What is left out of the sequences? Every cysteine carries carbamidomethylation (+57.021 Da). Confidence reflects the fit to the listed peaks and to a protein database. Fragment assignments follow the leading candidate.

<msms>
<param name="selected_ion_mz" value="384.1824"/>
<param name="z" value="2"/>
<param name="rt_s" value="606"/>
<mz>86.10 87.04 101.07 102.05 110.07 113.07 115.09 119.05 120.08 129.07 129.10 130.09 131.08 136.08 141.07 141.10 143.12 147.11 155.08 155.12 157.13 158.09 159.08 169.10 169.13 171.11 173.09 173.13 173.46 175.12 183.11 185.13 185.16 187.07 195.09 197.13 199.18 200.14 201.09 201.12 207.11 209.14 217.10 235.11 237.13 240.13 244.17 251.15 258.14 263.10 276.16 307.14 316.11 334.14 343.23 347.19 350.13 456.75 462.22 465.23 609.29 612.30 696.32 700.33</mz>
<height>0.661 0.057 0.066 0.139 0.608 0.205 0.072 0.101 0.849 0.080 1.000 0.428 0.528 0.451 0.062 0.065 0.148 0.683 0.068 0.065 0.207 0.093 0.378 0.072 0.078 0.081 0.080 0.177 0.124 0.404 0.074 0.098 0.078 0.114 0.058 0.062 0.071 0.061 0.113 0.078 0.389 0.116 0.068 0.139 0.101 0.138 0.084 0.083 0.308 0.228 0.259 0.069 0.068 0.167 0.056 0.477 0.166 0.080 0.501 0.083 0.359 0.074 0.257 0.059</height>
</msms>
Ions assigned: 147.11 [y(1) +K]; 276.16 [y(2) +E]; 347.19 [y(3) +A]; 462.22 [y(4) +D]; 609.29 [y(5) +F]; 696.32 [y(6) +S]; 159.08 [b(2) +AS]; 129.10 [y(1)-H2O]; 130.09 [y(1)-NH3]; 258.14 [y(2)-H2O]; 141.07 [b(2)-H2O]; 131.08 [a(2)]; 316.11 [internal DAE]; 334.14 [internal FDA]; 350.13 [internal SFD]; 102.05 [imm E]; 120.08 [imm F]
Top hit: ASFDAEK (0.99)
PTMs: none | Bond coverage: 6 of 6 | Order not fixed by the main ion series: none

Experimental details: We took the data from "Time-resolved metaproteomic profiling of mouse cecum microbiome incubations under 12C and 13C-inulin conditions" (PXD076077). Proteins were cut into peptides with trypsin. Tandem mass spectra were obtained on Orbitrap Fusion by means of HCD fragmentation.